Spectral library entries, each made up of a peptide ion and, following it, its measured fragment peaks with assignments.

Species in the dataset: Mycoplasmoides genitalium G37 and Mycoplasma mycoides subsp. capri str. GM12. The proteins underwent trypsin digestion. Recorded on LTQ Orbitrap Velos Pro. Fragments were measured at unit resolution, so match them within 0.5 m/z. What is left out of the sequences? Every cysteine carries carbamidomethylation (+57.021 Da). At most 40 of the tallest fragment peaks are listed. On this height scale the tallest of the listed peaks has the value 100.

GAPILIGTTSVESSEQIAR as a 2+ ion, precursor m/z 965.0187
1364.78 , 100 "y13"; 1364.69 , 85;
1364.86 , 85; 1801.19 , 63 "y17";
1105.69 , 62 "y10"; 1105.77 , 57;
919.52 , 57 "y8"; 1364.94 , 57;
1364.61 , 50; 919.60 , 49;
790.51 , 46 "y7"; 790.60 , 45;
1206.69 , 43 "y11"; 1892.19 , 43;
1801.35 , 42; 1801.02 , 42;
919.43 , 38; 1105.85 , 37;
1346.86 , 36; 2727.04 , 36;
1307.78 , 33 "y12"; 1105.60 , 32;
790.43 , 30; 1206.77 , 29;
1307.69 , 29; 1893.36 , 27;
1346.78 , 27 "y13-H2O"; 1206.61 , 25;
1129.67 , 25; 1018.60 , 24 "y9";
1018.68 , 24; 790.68 , 24;
1018.77 , 23; 2211.03 , 22;
703.51 , 22 "y6"; 1139.77 , 21 "b12";
1892.52 , 21; 565.42 , 21 "b6";
1206.86 , 21; 3365.72 , 21
P(correct): 99%